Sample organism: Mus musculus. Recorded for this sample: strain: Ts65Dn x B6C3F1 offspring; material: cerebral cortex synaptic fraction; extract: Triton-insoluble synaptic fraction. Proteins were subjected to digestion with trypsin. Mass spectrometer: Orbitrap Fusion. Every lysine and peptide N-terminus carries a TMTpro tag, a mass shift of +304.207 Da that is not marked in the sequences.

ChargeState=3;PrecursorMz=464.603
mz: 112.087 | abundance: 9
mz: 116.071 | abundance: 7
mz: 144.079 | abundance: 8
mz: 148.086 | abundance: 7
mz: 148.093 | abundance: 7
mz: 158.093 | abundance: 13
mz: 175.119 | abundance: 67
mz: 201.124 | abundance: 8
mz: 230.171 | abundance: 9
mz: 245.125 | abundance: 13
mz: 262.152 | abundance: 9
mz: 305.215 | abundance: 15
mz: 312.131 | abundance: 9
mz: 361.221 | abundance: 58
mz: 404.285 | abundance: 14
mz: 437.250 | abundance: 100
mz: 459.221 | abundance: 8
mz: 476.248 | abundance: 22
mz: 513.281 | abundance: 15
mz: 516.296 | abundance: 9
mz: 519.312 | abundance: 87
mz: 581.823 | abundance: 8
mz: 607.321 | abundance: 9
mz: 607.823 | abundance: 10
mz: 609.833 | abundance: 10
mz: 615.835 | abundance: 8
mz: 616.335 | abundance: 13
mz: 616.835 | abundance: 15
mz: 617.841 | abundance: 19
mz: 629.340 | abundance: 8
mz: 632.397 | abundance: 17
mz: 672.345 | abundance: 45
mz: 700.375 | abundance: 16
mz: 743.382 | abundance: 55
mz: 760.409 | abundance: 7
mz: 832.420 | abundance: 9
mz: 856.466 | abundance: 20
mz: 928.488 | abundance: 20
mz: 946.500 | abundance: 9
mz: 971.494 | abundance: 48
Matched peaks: 175.119 is y1, 262.152 is y2, 361.221 is y3, 476.248 is y4, 760.409 is y7, 437.250 is y8 2+, 404.285 is b1, 519.312 is b2, 632.397 is b3, 516.296 is b7 2+, 158.093 is y1-NH3, 245.125 is y2-NH3, 459.221 is y4-NH3, 672.345 is y6-NH3, 743.382 is y7-NH3, 856.466 is y8-NH3, 971.494 is y9-NH3, 112.087 is Imm-R-NH3, 305.215 is cleaved tag
Interpretation: VDIAGRDVSR [0.99]
Molecular formula: C52[13C]7H103N17[15N]2O19
Matched intensity: 74%
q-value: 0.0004
Protein's organism: Mus musculus
Stretches of unproven order: A4-R6